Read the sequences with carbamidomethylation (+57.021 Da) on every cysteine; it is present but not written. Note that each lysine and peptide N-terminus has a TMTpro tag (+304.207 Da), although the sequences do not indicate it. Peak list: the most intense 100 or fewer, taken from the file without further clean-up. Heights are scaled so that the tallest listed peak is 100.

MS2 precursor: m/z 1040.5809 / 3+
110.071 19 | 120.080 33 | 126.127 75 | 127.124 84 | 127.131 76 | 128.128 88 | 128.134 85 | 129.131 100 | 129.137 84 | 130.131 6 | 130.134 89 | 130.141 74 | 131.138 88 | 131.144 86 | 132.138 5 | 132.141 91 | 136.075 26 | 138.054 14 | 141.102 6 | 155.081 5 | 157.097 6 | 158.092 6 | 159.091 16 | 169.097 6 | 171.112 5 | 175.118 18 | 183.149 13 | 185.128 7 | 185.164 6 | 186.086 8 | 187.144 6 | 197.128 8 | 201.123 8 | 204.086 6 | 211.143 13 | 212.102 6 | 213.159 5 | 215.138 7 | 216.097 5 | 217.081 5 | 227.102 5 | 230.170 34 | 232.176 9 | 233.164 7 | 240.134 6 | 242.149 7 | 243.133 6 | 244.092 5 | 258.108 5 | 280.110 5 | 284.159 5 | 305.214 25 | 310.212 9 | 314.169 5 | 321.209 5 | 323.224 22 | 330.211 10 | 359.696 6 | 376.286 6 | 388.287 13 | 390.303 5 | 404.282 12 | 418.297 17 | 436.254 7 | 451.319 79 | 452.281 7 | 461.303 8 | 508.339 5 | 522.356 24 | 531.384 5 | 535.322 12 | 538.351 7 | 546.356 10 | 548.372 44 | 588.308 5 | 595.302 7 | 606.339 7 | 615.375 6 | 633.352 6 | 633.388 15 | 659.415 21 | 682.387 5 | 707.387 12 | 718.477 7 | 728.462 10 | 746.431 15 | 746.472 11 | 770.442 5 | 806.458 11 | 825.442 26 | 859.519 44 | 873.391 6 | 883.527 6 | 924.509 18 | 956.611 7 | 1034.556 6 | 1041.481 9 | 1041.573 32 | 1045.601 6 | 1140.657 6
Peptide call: VNDLLWNADSSVLAIWLEDLPK
Match probability: 0.90
Competing matches: nothing close
PTMs: only the fixed ones | Chemical formula: C132[13C]14H229N29[15N]4O41 | Precursor mass error: +0.3 ppm | Matched intensity: 63% | Backbone bonds with an ion: 7 of 21 | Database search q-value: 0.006 | Protein: Elongator complex protein 1 (Elp1, Q7TT37) | Protein positions: 289-310 | Taxon: Mus musculus | Residues whose order the peaks leave open: N2-D3, N7-L20
Peak labels: 126.13: tag reporter, 127.12: tag reporter, 127.13: tag reporter, 128.13: tag reporter, 128.13: tag reporter, 129.13: tag reporter, 129.14: tag reporter, 130.13: tag reporter, 130.13: tag reporter, 130.14: tag reporter, 131.14: tag reporter, 131.14: tag reporter, 132.14: tag reporter, 132.14: tag reporter, 159.09: imm(W), 305.21: intact tag, 376.29: a1, 404.28: b1, 451.32: y1, 548.37: y2, 633.35: b3, 746.43: b4, 859.52: b5, 1045.60: b6

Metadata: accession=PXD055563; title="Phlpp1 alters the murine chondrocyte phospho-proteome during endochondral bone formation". organism=Mus musculus. Conditions of this sample: material: chondrocytes; extract: total protein (unenriched); fraction: 12. The protease used was trypsin. The instrument was Orbitrap Fusion Lumos.